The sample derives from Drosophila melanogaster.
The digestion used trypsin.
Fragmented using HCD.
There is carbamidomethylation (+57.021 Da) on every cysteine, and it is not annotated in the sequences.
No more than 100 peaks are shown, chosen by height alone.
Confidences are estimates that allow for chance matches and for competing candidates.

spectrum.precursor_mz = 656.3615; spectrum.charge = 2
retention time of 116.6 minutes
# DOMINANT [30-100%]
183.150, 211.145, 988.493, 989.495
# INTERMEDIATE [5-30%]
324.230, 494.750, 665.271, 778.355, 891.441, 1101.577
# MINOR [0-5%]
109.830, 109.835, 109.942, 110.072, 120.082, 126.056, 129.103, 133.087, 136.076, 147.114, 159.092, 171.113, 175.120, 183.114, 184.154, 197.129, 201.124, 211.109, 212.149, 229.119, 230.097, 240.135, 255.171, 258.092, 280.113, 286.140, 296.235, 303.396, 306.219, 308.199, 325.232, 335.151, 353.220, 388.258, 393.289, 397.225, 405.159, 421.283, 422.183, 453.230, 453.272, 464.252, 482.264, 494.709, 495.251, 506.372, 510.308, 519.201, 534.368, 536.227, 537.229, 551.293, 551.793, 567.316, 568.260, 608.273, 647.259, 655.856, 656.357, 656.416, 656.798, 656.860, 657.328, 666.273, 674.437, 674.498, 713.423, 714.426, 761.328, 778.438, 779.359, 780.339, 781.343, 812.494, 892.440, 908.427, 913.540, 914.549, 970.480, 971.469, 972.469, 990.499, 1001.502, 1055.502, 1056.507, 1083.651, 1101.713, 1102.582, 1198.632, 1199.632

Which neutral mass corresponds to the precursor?
Taking the proton mass 1.00728 off the m/z and then multiplying by 2 gives 1310.708 Da.

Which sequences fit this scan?
#1 LPIPLLENSCR: 99%

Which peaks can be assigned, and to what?
y1 (175.120); a2 (183.150); a2 isotope (184.154); b2 (211.145); b2 isotope (212.149); a3 (296.235); b3-H2O (306.219); int(PIP) (308.199); b3 (324.230); b3 isotope (325.232); y2 (335.151); a4 (393.289); y3-NH3 (405.159); b4 (421.283); y3 (422.183); int(PLLE) (453.272); y8++ (494.750); y8++ isotope (495.251); a5 (506.372); y4-NH3 (519.201); b5 (534.368); y4 (536.227); y4 isotope (537.229); y9++ (551.293); y9++ isotope (551.793); int(PLLEN) (567.316); y5-H2O (647.259); prec++ (656.357); prec++ isotope (656.860); y5 (665.271); y5 isotope (666.273); y6-NH3 (761.328); y6 (778.355); y6 isotope (779.359); y7 (891.441); y7 isotope (892.440); y8-H2O (970.480); y8-NH3 (971.469); y8-NH3 isotope (972.469); y8 (988.493); y8 isotope (989.495); y8 2nd isotope (990.499); y9 (1101.577); y9 isotope (1102.582); y10 (1198.632); y10 isotope (1199.632)
Probably co-isolated: EVGLTVPLDLGAK [z=2] - y1 (147.114); b2 (229.119); b3 (286.140); y4 (388.258); y7 (713.423); y8 (812.494); y9 (913.540); y11 (1083.651)